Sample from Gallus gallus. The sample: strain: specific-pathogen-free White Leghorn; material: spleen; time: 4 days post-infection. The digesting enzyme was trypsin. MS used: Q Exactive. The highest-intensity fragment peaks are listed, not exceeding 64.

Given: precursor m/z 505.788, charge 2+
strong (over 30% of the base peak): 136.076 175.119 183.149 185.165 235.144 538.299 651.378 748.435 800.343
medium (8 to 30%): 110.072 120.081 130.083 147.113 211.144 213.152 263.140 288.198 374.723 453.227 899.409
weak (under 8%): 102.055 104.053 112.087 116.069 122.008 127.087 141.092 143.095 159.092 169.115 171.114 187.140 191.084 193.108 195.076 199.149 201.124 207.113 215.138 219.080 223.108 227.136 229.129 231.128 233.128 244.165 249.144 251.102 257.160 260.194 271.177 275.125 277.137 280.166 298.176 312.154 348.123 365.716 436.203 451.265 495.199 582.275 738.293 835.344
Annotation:
| m/z | ion |
|---|---|
| 175.119 | y1 +R |
| 288.198 | y2 +L |
| 451.265 | y3 +Y |
| 538.299 | y4 +S |
| 651.378 | y5 +I |
| 748.435 | y6 +P |
| 374.723 | y6++ |
| 263.140 | b2 +VY |
| 271.177 | y2-NH3 |
| 365.716 | y6-H2O++ |
| 235.144 | a2 |
| 183.149 | int(PI-CO) |
| 201.124 | int(IS) |
| 211.144 | int(PI) |
| 223.108 | int(SY-CO) |
| 251.102 | int(SY) |
| 280.166 | int(PIS-H2O) |
| 298.176 | int(PIS) |
| 112.087 | immonium R-NH3 |
| 136.076 | immonium Y |
Suggested sequence: VYPISYLR - 99%
Chemical formula: C49H75N11O12
Calculated mass: 1009.5597 Da
Intensity explained: 58%
Bonds covered: 6 of 7
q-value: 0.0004
Protein: Nucleoporin 210 (NUP210, A0A8V1A6M1)
Position in protein: 1367-1374
Neutral mass: 1009.561 Da
Residues whose order the peaks leave open: V1-Y2